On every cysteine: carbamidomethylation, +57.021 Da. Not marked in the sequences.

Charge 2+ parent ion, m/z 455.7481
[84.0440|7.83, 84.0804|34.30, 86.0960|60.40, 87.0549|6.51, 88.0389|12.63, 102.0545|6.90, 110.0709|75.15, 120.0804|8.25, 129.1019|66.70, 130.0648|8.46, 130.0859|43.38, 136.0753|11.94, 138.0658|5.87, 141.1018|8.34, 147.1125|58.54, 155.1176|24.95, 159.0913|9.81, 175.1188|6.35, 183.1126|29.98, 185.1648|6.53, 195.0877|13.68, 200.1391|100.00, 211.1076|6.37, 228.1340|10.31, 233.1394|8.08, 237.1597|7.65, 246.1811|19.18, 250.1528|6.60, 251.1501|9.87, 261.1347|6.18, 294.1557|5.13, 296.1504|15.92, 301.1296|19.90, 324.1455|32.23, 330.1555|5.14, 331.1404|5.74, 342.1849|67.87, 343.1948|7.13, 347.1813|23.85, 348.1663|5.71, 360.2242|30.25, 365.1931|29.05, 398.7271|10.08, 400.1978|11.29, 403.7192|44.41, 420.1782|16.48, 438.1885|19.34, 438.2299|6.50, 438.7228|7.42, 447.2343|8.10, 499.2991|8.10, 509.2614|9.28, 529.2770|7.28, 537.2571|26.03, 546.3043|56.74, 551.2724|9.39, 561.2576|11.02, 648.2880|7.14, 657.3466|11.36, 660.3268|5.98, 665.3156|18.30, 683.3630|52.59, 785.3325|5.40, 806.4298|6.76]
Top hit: NLHWNVK (almost certain, 99%)
Elemental formula: C42H63N13O10
Mass error: -0.5 ppm
Intensity explained: 74%
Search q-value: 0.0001
Neutral mass: 909.482 Da
Residues the ladder does not order: none
Peaks accounted for:
* 147.1125 = y1
* 246.1811 = y2
* 360.2242 = y3
* 546.3043 = y4
* 683.3630 = y5
* 342.1849 = y5++
* 398.7271 = y6++
* 228.1340 = b2
* 365.1931 = b3
* 551.2724 = b4
* 665.3156 = b5
* 129.1019 = y1-H2O
* 130.0859 = y1-NH3
* 343.1948 = y3-NH3
* 529.2770 = y4-NH3
* 211.1076 = b2-NH3
* 347.1813 = b3-H2O
* 348.1663 = b3-NH3
* 648.2880 = b5-NH3
* 87.0549 = a1
* 200.1391 = a2
* 447.2343 = precursor-NH3++
* 251.1501 = int. LH
* 296.1504 = int. HW-CO
* 301.1296 = int. WN
* 324.1455 = int. HW
* 400.1978 = int. WNV
* 438.1885 = int. HWN
* 537.2571 = int. HWNV
* 84.0804 = immonium K-NH3
* 86.0960 = immonium L/I
* 110.0709 = immonium H
* 159.0913 = immonium W

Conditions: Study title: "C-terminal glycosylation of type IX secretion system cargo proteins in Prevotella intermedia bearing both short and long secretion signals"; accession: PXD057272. Derived from Prevotella intermedia ATCC 25611 = DSM 20706. Sample details: strain: ATCC 25611; medium: brain-heart infusion and tryptic soy broth with hemin, vitamin K and cysteine; time: 24 h growth. For digestion, trypsin was used. The mass spectrometer used for acquisition was Orbitrap Fusion Lumos.